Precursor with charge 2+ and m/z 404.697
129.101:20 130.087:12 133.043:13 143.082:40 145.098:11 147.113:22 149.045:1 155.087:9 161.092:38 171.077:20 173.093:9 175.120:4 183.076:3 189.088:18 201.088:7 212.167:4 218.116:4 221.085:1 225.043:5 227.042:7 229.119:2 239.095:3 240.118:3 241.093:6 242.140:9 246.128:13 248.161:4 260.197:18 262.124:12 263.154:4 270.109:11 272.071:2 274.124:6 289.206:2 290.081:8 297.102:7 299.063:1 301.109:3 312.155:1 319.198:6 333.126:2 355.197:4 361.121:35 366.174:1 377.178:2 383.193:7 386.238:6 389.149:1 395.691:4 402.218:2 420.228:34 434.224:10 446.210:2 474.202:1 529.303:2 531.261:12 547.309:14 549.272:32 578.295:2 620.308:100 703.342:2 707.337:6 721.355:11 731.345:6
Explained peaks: y1-NH3+ at 130.087 | imm C(cam) at 133.043 | int. TA-CO at 145.098 | y1+ at 147.113 | a2+ at 161.092 | b2-H2O+ at 171.077 | int. TA at 173.093 | int. AE-H2O at 183.076 | b2+ at 189.088 | int. AE at 201.088 | int. C(+57.02)L-CO at 246.128 | y2+ at 260.197 | int. EC(+57.02)-H2O at 272.071 | int. C(+57.02)L at 274.124 | int. EC(+57.02) at 290.081 | int. AEC(+57.02) at 361.121 | p-H2O++ at 395.691 | y3-H2O+ at 402.218 | y3+ at 420.228 | int. AEC(+57.02)L at 474.202 | y4-H2O+ at 531.261 | y4+ at 549.272 | y5+ at 620.308 | y6-H2O+ at 703.342 | y6+ at 721.355
Possible sequences:
- STAEC(+57.02)LK 99%
Modified residues: carbamidomethylation on C5
Formula: C32H57N9O13S
Share of listed intensity explained: 65%
Bond coverage: 6 of 6
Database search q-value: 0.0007
Species: Brucella abortus
Observed mass: 807.379 Da

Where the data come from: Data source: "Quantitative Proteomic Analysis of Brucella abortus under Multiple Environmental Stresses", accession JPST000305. The sample under study is from Brucella abortus. Conditions of this sample: strain: 104-M; material: cells. The protease here was trypsin. The data come from Q Exactive.